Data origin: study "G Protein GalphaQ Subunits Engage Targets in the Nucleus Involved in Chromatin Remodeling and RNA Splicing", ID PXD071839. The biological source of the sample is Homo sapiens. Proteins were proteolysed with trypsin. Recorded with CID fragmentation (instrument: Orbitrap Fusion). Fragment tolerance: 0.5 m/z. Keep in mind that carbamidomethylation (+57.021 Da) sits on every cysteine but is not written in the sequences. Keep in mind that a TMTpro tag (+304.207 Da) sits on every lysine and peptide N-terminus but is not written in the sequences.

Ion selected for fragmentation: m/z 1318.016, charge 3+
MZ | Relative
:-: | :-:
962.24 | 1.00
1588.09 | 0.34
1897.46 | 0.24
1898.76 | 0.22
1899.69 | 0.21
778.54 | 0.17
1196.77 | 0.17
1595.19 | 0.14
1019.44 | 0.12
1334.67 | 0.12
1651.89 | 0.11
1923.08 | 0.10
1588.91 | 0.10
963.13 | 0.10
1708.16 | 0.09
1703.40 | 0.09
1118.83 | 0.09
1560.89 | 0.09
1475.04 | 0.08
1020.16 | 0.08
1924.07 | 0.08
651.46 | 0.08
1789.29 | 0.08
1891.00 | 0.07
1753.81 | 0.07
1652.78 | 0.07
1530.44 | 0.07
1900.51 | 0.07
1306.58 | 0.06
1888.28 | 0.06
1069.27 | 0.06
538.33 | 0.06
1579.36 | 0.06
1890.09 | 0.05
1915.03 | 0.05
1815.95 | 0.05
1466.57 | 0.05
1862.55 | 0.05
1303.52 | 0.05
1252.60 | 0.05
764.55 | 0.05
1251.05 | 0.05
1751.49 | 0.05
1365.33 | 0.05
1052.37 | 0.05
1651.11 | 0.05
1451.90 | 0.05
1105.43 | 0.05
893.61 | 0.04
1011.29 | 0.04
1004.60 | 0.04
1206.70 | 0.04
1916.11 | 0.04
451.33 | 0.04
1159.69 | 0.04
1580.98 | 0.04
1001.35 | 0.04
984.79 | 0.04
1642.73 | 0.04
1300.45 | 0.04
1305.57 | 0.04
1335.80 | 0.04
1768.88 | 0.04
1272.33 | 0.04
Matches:
1. AATTEPETTQPEGVVVN[+0.9840]GREEEQTAEEILSK, probability 90%
Modifications: deamidation on N17 | Share of listed intensity explained: 56% | Source protein: Beta-adducin (ADD2, P35612) | Organism: Homo sapiens | Precursor neutral mass: 3951.026 Da | Order not fixed by the main ion series: A1-E5, P6-E7, P11-E12, G13-V14, G18-E20, E22-E26
Ions assigned: [(451.33, "y1"), (538.33, "y2"), (651.46, "y3"), (764.55, "y4"), (778.54, "b5"), (893.61, "y5"), (962.24, "y14²⁺"), (1004.60, "b7"), (1019.44, "y15²⁺"), (1069.27, "y16²⁺"), (1118.83, "y17²⁺"), (1196.77, "y19²⁺"), (1206.70, "b9"), (1334.67, "b10"), (1335.80, "b10 iso1"), (1451.90, "y10"), (1475.04, "y24²⁺"), (1560.89, "b12"), (1580.98, "y11"), (1588.09, "y26²⁺"), (1595.19, "b27²⁺"), (1708.16, "b29²⁺"), (1751.49, "b30²⁺"), (1815.95, "b15"), (1915.03, "b16"), (1916.11, "b16 iso1"), (1923.08, "y14"), (1924.07, "y14 iso1")]